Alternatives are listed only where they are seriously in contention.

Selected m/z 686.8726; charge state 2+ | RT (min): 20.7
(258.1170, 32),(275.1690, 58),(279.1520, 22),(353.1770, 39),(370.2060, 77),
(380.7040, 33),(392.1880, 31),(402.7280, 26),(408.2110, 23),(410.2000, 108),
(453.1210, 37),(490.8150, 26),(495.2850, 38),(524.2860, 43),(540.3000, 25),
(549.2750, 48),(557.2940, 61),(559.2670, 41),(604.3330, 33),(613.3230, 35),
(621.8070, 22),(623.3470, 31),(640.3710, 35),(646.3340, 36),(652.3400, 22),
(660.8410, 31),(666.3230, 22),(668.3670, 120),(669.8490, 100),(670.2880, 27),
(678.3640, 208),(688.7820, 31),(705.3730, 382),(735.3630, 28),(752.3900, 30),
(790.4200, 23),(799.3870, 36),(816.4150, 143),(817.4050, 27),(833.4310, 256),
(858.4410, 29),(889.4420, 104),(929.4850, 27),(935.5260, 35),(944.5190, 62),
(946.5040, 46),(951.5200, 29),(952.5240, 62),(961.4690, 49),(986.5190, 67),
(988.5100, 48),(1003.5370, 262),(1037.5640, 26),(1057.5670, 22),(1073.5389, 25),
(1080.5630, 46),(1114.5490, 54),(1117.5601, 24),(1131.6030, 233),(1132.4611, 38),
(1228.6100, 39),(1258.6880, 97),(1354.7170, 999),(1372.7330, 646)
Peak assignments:
| m/z | ion |
|---|---|
| 275.1690 | y2 |
| 604.3330 | y5 |
| 705.3730 | y6 |
| 833.4310 | y7 |
| 946.5040 | y8 |
| 1003.5370 | y9 |
| 1131.6030 | y10 |
| 370.2060 | b3 |
| 668.3670 | b6 |
| 816.4150 | y7-NH3 |
| 408.2110 | y7-H2O++ |
| 929.4850 | y8-NH3 |
| 986.5190 | y9-NH3 |
| 557.2940 | y10-H2O++ |
| 353.1770 | b3-NH3 |
| 410.2000 | b4-NH3 |
| 752.3900 | b7-NH3 |
| 951.5200 | b9-H2O |
| 1080.5630 | b10-H2O |
| 640.3710 | a6 |
| 678.3640 | p-NH3++ |
| 1372.7330 | p |
Likeliest peptide: QLQGLQTSLEQK
Posterior probability: 99%
Molecular formula: C58H101N17O21 | Precursor mass error: -3.7 ppm | Share of listed intensity explained: 53% | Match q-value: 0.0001 | Protein: Uncharacterized protein (PDIGIT_LOCUS12664, A0A9W4UPK0) | Organism: Periconia digitata | Precursor neutral mass: 1371.731 Da

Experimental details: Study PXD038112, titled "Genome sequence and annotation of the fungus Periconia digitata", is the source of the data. The sample was obtained from Periconia digitata. Proteomic data were generated to support genome annotation of the fungus Periconia digitata, grown in several liquid media. Mycelium proteins were extracted sequentially with different buffers and analysed by LC-MS/MS. Sample conditions: strain: Y3 (CNCM I-4278); material: mycelium. Proteolytic enzyme: trypsin. Instrument = timsTOF Pro.